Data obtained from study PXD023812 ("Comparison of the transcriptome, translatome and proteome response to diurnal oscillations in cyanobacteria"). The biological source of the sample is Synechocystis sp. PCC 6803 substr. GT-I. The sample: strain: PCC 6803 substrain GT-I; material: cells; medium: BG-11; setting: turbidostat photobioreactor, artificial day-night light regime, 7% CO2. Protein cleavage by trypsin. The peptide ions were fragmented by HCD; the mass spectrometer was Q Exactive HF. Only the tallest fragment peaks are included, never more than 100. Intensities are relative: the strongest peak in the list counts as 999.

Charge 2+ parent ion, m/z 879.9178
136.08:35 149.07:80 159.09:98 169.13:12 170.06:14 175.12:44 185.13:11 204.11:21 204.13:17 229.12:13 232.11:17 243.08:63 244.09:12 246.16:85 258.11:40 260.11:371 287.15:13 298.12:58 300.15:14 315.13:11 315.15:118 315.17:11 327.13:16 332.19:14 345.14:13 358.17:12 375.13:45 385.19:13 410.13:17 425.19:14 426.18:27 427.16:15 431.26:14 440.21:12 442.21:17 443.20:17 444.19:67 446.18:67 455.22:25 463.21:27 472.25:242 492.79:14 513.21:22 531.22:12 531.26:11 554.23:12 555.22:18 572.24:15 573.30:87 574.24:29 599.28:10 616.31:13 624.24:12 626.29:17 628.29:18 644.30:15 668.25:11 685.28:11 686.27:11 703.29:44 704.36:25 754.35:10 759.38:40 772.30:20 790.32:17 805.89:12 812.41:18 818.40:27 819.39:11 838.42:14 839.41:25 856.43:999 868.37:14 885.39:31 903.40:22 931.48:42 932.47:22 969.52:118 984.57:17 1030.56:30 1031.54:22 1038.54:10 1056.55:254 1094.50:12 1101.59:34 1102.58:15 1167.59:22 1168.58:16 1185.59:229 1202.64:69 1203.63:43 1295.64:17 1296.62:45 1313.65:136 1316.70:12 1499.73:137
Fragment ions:
175.12	y1
246.16	y2
472.25	y4
573.30	y5
759.38	y6
856.43	y7
969.52	y8
1056.55	y9
1185.59	y10
1313.65	y11
1499.73	y12
260.11	b2
446.18	b3
574.24	b4
703.29	b5
790.32	b6
903.40	b7
358.17	y3-NH3
455.22	y4-NH3
838.42	y7-H2O
839.41	y7-NH3
1038.54	y9-H2O
1167.59	y10-H2O
1295.64	y11-H2O
1296.62	y11-NH3
805.89	y13-NH3++
243.08	b2-NH3
685.28	b5-H2O
686.27	b5-NH3
772.30	b6-H2O
885.39	b7-H2O
232.11	a2
258.11	internal QE
287.15	internal QW-CO
315.15	internal QW
327.13	internal QES-H2O
345.14	internal QES
385.19	internal PWT
426.18	internal WQE-H2O
443.20	internal QWQ
444.19	internal WQE
531.22	internal WQES
572.24	internal QWQE
159.09	W immonium
First choice: MQWQESLPWTPEAR (0.99)
Elemental formula: C79H115N21O23S
Monoisotopic mass: 1757.8195 Da
Matched intensity: 77%
Cleavages seen: 11 of 13
Protein match: Ssr3304 protein (ssr3304, P74504)
Order taken from the database: M1-Q2, P11-E12